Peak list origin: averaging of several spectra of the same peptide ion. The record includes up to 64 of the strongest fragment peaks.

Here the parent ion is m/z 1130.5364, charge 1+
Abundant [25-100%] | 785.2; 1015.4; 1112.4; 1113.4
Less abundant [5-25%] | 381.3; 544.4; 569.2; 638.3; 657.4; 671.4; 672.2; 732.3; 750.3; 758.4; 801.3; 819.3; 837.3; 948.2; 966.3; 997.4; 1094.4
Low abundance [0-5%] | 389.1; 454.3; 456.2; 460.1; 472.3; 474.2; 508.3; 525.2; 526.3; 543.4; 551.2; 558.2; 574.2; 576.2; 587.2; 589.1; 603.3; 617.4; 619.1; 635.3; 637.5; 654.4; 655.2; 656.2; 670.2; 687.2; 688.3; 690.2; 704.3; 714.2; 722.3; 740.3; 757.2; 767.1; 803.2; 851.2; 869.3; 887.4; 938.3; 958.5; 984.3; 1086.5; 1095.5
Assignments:
y5: 657.4
y6: 758.4
y9: 1015.4
b6-H2O: 569.2
b7-H2O: 732.3
b8-H2O: 819.3
b9-H2O: 966.3
precursor-H2O: 1112.4
What it could be:
#1 DGAETLYSFK: confident
Calculated monoisotopic mass: 1129.5292 Da; Explained intensity: 48%; Backbone bonds with an ion: 3 of 9

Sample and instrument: Biological source: Rattus norvegicus. Fragment ions were generated by CID. Low-resolution MS/MS; allow 0.5 m/z on fragment masses.